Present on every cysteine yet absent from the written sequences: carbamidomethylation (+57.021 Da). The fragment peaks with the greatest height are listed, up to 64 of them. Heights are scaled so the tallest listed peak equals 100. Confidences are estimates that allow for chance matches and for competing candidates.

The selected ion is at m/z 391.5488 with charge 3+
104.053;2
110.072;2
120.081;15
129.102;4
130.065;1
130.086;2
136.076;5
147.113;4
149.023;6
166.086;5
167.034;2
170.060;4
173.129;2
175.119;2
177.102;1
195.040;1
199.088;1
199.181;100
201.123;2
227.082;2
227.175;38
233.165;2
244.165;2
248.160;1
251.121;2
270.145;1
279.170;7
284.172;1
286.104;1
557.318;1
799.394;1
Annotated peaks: 147.113 (y1), 284.172 (y2), 799.394 (y7), 129.102 (y1-H2O), 130.086 (y1-NH3), 233.165 (a2), 110.072 (immonium H), 120.081 (immonium F)
Top hit: FLLSAELDHK (prob. 0.75)
Observed mass: 1171.625 Da

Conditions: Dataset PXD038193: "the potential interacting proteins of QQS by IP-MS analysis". The analysed material came from Arabidopsis thaliana. Recorded for this sample: material: anthers; time: flower stage 12-15; genotype: QQS overexpression (35S:QQS-Flag); extract: anti-FLAG immunoprecipitation. The protease here was trypsin. Instrument used: LTQ. Fragmentation used: HCD.